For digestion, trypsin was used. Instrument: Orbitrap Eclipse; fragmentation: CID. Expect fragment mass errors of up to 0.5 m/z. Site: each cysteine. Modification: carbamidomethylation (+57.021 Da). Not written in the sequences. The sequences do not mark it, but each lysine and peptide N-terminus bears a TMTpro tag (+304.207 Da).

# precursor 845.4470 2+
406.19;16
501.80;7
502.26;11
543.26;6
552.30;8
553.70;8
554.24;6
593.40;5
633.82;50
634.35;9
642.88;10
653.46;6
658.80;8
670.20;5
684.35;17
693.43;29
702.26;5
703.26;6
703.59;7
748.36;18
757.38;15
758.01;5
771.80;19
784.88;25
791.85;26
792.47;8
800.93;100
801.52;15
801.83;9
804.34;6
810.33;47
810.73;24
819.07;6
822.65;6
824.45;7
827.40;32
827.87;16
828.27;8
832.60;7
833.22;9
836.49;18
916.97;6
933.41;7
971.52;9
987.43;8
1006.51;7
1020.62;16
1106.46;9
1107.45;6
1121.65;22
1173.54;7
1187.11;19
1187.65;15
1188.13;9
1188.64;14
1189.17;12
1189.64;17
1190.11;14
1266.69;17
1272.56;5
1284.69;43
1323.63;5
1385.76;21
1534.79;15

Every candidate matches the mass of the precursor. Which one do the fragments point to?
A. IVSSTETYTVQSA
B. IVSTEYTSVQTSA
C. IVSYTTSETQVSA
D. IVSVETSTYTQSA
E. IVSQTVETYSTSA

D, IVSVETSTYTQSA. The number of matched b and y ions is 4 for A, 5 for B, 4 for C, 13 for D and 4 for E.

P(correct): 0.99
Fragment matches: b9 at 1284.69; b8 at 1121.65; b10 at 1385.76; p-H2O(2+) at 836.49; b9-H2O at 1266.69; b7 at 1020.62; y4 at 406.19; y7 at 757.38; y9 at 987.43; y5-NH3 at 552.30; b4 at 703.59; b5 at 832.60; y11 at 1173.54; y6 at 670.20; y12 at 1272.56